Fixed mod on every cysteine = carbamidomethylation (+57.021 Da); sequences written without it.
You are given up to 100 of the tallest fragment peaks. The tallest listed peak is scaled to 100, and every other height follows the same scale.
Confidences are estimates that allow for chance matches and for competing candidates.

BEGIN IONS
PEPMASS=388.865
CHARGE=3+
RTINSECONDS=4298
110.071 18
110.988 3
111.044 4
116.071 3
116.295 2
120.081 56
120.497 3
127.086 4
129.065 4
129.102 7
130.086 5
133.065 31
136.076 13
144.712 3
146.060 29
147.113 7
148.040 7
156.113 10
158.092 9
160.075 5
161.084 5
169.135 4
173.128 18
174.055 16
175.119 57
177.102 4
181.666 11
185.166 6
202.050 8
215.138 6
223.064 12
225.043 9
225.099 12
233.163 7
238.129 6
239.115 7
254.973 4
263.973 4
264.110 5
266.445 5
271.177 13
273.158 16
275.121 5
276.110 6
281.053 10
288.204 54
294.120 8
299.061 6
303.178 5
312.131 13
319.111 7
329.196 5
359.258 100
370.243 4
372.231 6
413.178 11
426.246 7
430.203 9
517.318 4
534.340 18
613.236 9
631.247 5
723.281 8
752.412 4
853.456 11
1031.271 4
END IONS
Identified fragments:
y1 +R 175.119
y2 +L 288.204
y4 +FV 534.340
y5 +W[Dioxidation] 752.412
y6 +T 853.456
b3 +SSH 312.131
b4 +T 413.178
b5 +W[Dioxidation] 631.247
y1-NH3 158.092
y2-NH3 271.177
y3-NH3 370.243
y4-NH3 517.318
b3-H2O 294.120
b5-H2O 613.236
immonium H 110.071
immonium F 120.081
What it could be:
#1 SSHTW[Dioxidation]FVLR [probable]
Mods: dioxidation on W5
Molecular formula: C53H77N15O15
Bond coverage: 5 of 8
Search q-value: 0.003
Protein: Putative thiosulfate sulfurtransferase (cysA1, P9WHF9)
Residues: 239-247
Species: Mycobacterium tuberculosis

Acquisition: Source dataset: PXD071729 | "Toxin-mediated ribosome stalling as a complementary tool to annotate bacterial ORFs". The biological source of the sample is Mycobacterium tuberculosis H37Rv. Enzymatic digestion was performed using trypsin. MS instrument: Orbitrap Eclipse.